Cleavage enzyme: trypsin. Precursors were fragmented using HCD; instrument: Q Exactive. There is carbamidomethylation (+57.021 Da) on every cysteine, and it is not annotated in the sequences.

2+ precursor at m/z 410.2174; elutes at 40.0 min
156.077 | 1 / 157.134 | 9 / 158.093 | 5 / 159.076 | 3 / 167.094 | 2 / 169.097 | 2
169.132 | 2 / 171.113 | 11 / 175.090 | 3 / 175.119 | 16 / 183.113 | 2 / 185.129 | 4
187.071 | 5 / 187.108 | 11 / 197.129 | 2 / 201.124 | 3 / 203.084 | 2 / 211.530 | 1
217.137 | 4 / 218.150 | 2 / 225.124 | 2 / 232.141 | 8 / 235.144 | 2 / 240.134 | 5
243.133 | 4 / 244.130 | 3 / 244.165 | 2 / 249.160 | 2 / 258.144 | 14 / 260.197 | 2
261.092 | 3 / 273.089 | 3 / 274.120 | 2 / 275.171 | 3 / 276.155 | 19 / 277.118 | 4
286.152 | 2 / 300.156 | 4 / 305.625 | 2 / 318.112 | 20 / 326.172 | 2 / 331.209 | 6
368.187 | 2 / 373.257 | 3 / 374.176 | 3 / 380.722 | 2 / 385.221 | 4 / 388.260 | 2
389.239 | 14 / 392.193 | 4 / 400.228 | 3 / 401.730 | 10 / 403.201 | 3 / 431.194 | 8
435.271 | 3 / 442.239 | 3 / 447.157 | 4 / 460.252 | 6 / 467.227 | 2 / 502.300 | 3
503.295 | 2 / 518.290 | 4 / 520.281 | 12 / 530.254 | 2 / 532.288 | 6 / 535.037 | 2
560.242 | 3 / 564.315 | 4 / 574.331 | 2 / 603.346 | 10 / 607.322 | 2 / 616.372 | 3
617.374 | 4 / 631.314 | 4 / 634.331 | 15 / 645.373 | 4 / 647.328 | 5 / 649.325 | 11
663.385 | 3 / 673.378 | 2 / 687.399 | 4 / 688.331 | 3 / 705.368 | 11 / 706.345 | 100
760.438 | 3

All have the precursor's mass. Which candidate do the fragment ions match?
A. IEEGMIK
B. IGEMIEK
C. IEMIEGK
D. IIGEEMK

Final answer: B, IGEMIEK. b and y ions with a match: 4 for A, 8 for B, 3 for C and 1 for D.

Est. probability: 99%
Labelled peaks:
- y2+, 276.155
- y3+, 389.239
- y4+, 520.281
- y5+, 649.325
- y6+, 706.345
- b2+, 171.113
- b3+, 300.156
- b4+, 431.194
- y2-H2O+, 258.144
- y5-H2O+, 631.314
- y6-H2O+, 688.331
- a4+, 403.201
- int(GE-CO), 159.076
- int(GE), 187.071
- int(IE-H2O), 225.124
- int(IE), 243.133
- int(EM), 261.092
- int(GEM), 318.112
- int(EMI), 374.176